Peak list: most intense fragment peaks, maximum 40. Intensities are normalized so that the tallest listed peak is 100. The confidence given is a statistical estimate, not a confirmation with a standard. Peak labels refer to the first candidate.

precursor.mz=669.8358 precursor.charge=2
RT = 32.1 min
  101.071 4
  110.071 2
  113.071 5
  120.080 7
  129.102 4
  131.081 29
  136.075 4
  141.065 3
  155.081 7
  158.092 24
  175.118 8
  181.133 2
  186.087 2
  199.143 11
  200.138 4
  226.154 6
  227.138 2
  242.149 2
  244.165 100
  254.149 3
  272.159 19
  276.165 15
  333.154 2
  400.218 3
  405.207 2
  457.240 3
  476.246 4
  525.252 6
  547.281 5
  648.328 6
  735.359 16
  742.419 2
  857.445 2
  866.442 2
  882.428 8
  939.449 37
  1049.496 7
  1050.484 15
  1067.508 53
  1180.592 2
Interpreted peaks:
ion	m/z
imm. Q	101.071
imm. F	120.080
a1	131.081
y1-NH3	158.092
y1	175.118
internal QG	186.087
internal IQ	242.149
a2	244.165
b2-H2O	254.149
b2	272.159
y2	276.165
internal QGF	333.154
b3	400.218
y3	405.207
b4	457.240
y4	476.246
y10-H2O(2+)	525.252
y5	547.281
y6	648.328
y7	735.359
y8	882.428
y9	939.449
y10-H2O	1049.496
y10-NH3	1050.484
y10	1067.508
y11	1180.592
Best match: [+57.0215]-TIQGFSTAAETR
Assignment confidence: 70%
Runners-up: other - 30%
Measured neutral mass: 1337.657 Da

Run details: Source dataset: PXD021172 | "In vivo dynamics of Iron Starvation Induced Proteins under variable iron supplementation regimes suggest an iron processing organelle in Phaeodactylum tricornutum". The origin of the sample is Phaeodactylum tricornutum. Sample conditions: material: cells. Digestion protease: trypsin. These spectra were measured on Q Exactive Plus.